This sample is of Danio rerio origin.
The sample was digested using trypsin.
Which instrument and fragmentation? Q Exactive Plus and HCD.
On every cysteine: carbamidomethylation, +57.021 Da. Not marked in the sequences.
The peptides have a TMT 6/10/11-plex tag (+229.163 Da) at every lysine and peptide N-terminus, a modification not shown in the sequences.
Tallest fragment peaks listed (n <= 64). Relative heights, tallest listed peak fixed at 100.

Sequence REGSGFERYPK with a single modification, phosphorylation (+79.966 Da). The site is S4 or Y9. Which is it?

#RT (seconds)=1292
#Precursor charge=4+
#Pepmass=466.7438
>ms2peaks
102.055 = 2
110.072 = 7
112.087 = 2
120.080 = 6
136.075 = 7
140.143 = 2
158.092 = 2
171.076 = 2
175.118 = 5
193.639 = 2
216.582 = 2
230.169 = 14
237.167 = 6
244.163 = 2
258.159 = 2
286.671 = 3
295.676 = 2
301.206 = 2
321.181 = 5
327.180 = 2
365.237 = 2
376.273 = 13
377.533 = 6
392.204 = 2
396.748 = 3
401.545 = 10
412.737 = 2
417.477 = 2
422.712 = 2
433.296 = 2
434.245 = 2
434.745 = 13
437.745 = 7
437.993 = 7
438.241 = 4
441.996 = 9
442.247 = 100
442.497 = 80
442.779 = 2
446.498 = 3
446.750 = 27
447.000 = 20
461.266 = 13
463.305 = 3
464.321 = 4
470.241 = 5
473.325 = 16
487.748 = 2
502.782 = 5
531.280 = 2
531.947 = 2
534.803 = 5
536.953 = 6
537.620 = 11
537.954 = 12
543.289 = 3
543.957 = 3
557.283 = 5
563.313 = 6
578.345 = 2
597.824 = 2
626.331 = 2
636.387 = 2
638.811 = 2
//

S4 carries the modification: REGS(+79.97)GFERYPK. The assignment to S4 agrees with y5++ at 461.266, y6++ at 534.803 and y7++ at 563.313, while the assignment to Y9 does not.

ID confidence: 99%
What each peak is: 442.247 = precursor-H3PO4++++, 442.497 = precursor-H3PO4++++ isotope, 473.325 = y2, 230.169 = cleaved tag, 376.273 = y1, 461.266 = y5++, 136.075 = immonium Y, 563.313 = y7++, 237.167 = y2++, 120.080 = immonium F, 321.181 = b4-H3PO4++, 534.803 = y6++, 286.671 = b3++, 396.748 = y4++, 193.639 = b1++, 636.387 = y3, 102.055 = immonium E, 487.748 = b7-H3PO4++, 597.824 = y8-H3PO4++, 112.087 = immonium R-NH3, 258.159 = b2++, 626.331 = y9-H3PO4++